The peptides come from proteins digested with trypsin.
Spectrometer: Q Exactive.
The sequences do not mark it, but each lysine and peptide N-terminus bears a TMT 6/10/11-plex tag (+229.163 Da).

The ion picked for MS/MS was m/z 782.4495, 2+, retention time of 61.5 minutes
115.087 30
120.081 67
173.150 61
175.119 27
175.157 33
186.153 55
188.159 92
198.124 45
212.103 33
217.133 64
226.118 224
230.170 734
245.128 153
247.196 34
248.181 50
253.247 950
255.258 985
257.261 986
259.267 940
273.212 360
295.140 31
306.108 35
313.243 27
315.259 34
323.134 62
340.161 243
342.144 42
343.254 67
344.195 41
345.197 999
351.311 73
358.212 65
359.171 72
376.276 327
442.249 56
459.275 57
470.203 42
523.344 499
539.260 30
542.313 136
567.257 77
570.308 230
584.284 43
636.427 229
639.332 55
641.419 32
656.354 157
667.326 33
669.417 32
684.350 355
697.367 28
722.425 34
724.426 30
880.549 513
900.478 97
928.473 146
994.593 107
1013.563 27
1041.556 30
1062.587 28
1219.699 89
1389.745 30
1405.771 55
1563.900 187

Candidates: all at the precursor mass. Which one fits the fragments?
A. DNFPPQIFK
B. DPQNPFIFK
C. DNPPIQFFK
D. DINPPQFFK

Choose B, DPQNPFIFK.

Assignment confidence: 0.99
Annotated peaks: y1 at 376.276, y2 at 523.344, y3 at 636.427, y5 at 880.549, y6 at 994.593, y8 at 1219.699, b1 at 345.197, b2 at 442.249, b3 at 570.308, b4 at 684.350, b6 at 928.473, b7 at 1041.556, b4-NH3 at 667.326, a3 at 542.313, a4 at 656.354, a6 at 900.478, a7 at 1013.563, parent at 1563.900, internal-PQN at 340.161, internal-PFI at 358.212, internal-NPF at 359.171, internal-PQNPF at 584.284, internal-PQNPFI at 697.367, Imm-F at 120.081, whole tag at 230.170